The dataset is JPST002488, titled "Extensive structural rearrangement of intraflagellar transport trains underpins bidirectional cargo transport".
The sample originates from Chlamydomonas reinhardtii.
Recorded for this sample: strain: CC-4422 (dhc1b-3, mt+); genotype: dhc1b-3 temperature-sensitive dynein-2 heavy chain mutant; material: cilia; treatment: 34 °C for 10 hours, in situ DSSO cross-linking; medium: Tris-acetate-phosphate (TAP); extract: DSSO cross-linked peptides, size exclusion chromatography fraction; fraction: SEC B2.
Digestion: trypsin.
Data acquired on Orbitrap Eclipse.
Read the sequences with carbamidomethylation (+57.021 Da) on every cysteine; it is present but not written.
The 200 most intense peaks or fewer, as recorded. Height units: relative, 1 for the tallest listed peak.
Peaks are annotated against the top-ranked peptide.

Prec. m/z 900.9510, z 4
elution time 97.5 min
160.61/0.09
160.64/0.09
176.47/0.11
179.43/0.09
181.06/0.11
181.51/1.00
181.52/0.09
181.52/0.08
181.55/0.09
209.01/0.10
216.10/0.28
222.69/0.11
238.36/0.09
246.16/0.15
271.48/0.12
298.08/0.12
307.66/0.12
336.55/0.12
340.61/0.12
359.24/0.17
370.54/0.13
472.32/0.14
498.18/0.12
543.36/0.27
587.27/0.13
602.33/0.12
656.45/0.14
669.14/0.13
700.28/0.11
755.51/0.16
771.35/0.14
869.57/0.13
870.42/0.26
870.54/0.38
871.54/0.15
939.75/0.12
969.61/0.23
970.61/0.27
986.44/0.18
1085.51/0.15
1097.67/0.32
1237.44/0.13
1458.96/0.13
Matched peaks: 216.10: b(2) | 246.16: y(2) | 359.24: y(3) | 472.32: y(4) | 498.18: b(5)-NH3 | 543.36: y(5) | 656.45: y(6) | 755.51: y(7) | 870.54: y(8) | 871.54: y(8)+i | 969.61: y(9) | 970.61: y(9)+i | 986.44: b(10) | 1085.51: b(11) | 1097.67: y(10)
Best match: SQPSDDTAALVQGMTASEQELACLQVDVLALLAR
Assignment confidence: 0.90
Other possibilities: n/a
Mods: only the fixed ones
Formula: C151H254N42O55S2
Theoretical neutral mass: 3599.7811 Da
Mass error: -1.7 ppm
Bonds covered: 12 of 33